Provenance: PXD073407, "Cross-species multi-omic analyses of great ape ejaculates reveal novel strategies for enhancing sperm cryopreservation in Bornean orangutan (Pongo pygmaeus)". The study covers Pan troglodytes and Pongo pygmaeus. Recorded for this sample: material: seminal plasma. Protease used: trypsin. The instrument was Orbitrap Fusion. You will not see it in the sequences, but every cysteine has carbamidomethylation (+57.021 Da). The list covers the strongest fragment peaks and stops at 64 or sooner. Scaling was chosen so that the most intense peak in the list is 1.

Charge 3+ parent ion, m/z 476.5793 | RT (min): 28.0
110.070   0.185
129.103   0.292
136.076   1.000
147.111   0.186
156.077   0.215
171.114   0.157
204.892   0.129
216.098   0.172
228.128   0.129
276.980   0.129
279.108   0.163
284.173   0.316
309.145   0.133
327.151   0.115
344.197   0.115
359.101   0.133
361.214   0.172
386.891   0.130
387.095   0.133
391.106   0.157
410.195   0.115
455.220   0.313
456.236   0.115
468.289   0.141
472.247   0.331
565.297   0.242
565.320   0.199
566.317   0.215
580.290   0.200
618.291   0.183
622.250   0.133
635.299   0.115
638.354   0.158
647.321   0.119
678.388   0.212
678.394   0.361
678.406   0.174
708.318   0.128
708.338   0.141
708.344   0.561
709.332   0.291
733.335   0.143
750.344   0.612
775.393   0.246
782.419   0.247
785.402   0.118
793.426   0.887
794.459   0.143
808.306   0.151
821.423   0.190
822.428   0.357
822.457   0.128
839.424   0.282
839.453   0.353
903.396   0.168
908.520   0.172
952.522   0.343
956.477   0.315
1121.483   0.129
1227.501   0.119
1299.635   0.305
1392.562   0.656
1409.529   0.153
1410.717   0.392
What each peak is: [(147.111, "y1"), (284.173, "y2"), (468.289, "y4"), (565.320, "y5"), (678.394, "y6"), (793.426, "y7"), (956.477, "y8"), (1299.635, "y11"), (344.197, "b3"), (472.247, "b4"), (750.344, "b6"), (129.103, "y1-H2O"), (455.220, "b4-NH3"), (618.291, "b5-NH3"), (110.070, "Imm-H"), (136.076, "Imm-Y")]
Proposed peptide: KSQQYDLN(-nh3)ALHK (confidence 0.75)
Measured neutral mass: 1426.716 Da